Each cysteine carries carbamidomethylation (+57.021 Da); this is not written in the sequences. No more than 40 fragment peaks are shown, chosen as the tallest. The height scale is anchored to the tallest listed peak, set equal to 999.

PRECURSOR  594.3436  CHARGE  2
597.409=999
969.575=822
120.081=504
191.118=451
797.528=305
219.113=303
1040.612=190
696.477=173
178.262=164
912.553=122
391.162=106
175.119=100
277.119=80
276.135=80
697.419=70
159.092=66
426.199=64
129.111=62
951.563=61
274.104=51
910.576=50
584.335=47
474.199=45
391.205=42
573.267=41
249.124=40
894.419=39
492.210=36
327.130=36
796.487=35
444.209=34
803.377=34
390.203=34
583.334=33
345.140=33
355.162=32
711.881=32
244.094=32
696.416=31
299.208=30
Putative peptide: FAGDTVPVIIR - secure
Mods: none | Precursor mass error: +1.4 ppm | Share of listed intensity explained: 81% | Cleavages seen: 7 of 10 | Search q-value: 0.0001 | Protein match: Exopolysaccharide export protein (pssN, Q2K587) | Location: 327-337 | Organism: Rhizobium etli | Neutral mass: 1186.673 Da
What each peak is: 120.08 [F immonium]; 175.12 [y1]; 191.12 [a2]; 219.11 [b2]; 244.09 [int AGD]; 274.10 [int GDT]; 276.14 [b3]; 299.21 [y5++]; 345.14 [int AGDT]; 391.16 [b4]; 474.20 [b5-H2O]; 492.21 [b5]; 573.27 [b6-H2O]; 597.41 [y5]; 696.48 [y6]; 797.53 [y7]; 912.55 [y8]; 951.56 [y9-H2O]; 969.58 [y9]; 1040.61 [y10]

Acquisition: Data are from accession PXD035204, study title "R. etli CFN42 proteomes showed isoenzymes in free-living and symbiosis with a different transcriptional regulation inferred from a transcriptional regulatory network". The sample was prepared from Rhizobium etli CFN 42. The proteins had been digested by trypsin. Fragmentation: HCD; instrument: LTQ.